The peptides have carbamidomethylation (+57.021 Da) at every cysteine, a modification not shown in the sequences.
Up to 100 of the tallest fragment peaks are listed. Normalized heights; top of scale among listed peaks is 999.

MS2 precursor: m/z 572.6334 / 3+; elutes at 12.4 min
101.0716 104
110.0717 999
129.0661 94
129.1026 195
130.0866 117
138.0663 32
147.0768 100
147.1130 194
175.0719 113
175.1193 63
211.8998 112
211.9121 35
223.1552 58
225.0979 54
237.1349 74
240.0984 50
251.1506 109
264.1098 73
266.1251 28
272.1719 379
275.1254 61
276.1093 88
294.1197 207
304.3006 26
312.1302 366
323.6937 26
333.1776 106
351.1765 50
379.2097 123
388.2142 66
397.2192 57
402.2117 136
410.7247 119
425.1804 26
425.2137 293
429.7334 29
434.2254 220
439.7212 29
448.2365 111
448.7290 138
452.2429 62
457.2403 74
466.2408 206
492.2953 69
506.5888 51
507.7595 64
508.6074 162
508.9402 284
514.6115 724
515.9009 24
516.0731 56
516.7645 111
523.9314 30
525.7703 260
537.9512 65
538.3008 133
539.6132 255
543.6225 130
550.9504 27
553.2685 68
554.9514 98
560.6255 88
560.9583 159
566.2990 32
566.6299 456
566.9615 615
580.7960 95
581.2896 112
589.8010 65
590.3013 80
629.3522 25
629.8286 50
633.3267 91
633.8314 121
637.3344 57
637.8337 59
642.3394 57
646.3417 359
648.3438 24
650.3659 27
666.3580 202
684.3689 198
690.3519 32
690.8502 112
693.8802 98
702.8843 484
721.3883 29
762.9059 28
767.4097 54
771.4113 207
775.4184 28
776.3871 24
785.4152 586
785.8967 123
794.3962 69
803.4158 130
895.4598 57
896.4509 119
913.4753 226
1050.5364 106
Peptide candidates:
  SSHLIQHQTIHTGEK (prob. 99%)
Mods: none
Calculated mass: 1714.8751 Da
Error: +1.9 ppm
Explained intensity: 76%
Taxon: Homo sapiens
Order not shown by the fragments: I10-H11, G13-E14
Fragment matches: 110.07 [immonium H], 514.61 [y13 3+], 566.96 [p-NH3 3+], 785.42 [y7], 702.88 [y12 2+], 566.63 [p-H2O 3+], 312.13 [b3], 646.34 [y11 2+], 425.21 [b4], 525.77 [y9 2+], 913.48 [y8], 434.23 [y4], 771.41 [y13 2+], 294.12 [b3-H2O], 466.24 [b8 2+], 666.36 [b6], 684.37 [y6], 129.10 [y1-H2O], 147.11 [y1], 448.73 [y8-NH3 2+], 402.21 [b7 2+], 538.30 [b5], 803.42 [b7], 543.62 [y14 3+], 379.21 [IQH internal], 633.83 [b11-NH3 2+ iso1], 896.45 [y8-NH3], 130.09 [y1-NH3], 175.07 [b2], 581.29 [y10-NH3 2+], 448.24 [y8-H2O 2+], 516.76 [b9 2+], 251.15 [HL internal], 333.18 [y3], 1050.54 [y9], 101.07 [immonium Q], 147.08 [a2], 693.88 [y12-H2O 2+], 580.80 [y10-H2O 2+], 633.33 [b11-NH3 2+], 590.30 [y10 2+ iso1], 457.24 [y8 2+], 492.30 [HLIQ internal], 553.27 [y5-H2O], 589.80 [y10 2+], 507.76 [b9-H2O 2+], 637.83 [y11-NH3 2+], 223.16 [HL-CO internal], 637.33 [y11-H2O 2+], 895.46 [y8-H2O], 397.22 [a4], 225.10 [SH internal], 767.41 [y7-H2O], 266.13 [QH internal], 762.91 [y13-NH3 2+], 775.42 [a7], 425.18 [HTGE internal], 776.39 [b14-H2O 2+], 648.34 [b6-H2O]

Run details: Sample species: Homo sapiens. Proteolytic enzyme: trypsin. Fragmentation used: HCD.